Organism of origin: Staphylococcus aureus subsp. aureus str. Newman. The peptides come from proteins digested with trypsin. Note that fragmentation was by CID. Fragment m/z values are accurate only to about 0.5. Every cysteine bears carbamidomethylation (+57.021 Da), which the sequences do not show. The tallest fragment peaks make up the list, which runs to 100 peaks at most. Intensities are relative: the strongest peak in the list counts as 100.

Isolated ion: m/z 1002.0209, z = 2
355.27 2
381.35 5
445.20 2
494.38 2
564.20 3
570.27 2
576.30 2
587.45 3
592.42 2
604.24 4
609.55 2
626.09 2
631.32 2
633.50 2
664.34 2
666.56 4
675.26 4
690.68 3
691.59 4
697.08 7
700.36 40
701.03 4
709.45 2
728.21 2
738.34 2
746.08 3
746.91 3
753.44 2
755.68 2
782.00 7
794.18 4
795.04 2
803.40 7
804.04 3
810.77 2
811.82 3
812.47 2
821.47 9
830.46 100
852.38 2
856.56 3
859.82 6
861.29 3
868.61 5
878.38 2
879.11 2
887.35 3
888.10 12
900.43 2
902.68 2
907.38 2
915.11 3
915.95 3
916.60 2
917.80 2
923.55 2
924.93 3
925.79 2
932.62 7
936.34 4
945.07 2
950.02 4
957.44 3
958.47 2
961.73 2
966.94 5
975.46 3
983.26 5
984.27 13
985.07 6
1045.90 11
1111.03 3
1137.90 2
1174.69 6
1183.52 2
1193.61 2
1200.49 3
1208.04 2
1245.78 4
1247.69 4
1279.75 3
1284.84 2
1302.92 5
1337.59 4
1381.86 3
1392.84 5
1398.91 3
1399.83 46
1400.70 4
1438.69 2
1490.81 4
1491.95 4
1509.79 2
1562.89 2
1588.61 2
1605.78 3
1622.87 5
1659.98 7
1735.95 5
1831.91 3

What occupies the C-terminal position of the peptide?
K = lysine.

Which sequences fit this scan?
1) NNDPYPQELEHTALLIK[+8.0142] (confident)

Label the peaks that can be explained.
830.46 = y(14) 2+, 1399.83 = y(12), 700.36 = y(12) 2+, 888.10 = y(15) 2+, 1045.90 = y(9), 821.47 = y(14)-H2O 2+, 1659.98 = y(14), 932.62 = y(8), 1174.69 = y(10), 1302.92 = y(11), 1622.87 = b(14), 1735.95 = b(15), 381.35 = y(3), 1337.59 = b(11), 604.24 = b(5), 1400.70 = y(12) M+1, 666.56 = y(6), 1831.91 = b(16)-NH3, 1200.49 = b(10), 1381.86 = y(12)-H2O, 1605.78 = b(14)-NH3, 1284.84 = y(11)-H2O, 1438.69 = b(12), 576.30 = a(5), 1183.52 = b(10)-NH3, 494.38 = y(4), 1509.79 = b(13), 812.47 = b(7)-NH3

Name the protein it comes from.
Coproporphyrin III ferrochelatase (cpfC, P64124), residues 191 to 207.

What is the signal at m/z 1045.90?
The ion y(9) gives the peak at m/z 1045.90; it corresponds to the last 9 residues (LEHTALLIK), charge 1+.